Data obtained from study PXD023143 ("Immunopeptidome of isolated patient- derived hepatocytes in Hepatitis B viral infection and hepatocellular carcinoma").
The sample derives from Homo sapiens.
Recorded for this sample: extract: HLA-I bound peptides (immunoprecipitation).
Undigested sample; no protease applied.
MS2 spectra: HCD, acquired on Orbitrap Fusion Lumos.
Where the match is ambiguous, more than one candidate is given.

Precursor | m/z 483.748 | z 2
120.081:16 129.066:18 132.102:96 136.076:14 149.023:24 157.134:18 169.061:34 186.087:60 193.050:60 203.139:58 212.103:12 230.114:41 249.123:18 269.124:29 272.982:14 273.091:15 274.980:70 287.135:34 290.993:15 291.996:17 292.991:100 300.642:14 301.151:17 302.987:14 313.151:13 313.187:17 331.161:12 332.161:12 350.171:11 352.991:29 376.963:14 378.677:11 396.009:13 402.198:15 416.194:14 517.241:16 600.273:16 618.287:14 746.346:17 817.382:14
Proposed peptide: GQTFTTQAI
Confidence in the match: 0.99
Calculated mass: 965.4818 Da
Backbone bonds with an ion: 4 of 8
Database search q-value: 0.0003
From protein: Transcription factor Sp1 (SP1, P08047)
Location: 422-430
Species: Homo sapiens
Assigned peaks: 132.102 (y1) | 203.139 (y2) | 186.087 (b2) | 287.135 (b3) | 313.187 (y3-H2O) | 169.061 (b2-NH3) | 269.124 (b3-H2O) | 416.194 (b4-H2O) | 517.241 (b5-H2O) | 618.287 (b6-H2O) | 746.346 (b7-H2O) | 817.382 (b8-H2O) | 301.151 (int TQA) | 313.151 (int TTQ-H2O) | 331.161 (int TTQ) | 332.161 (int TFT-H2O) | 350.171 (int TFT) | 402.198 (int TTQA) | 120.081 (Imm-F)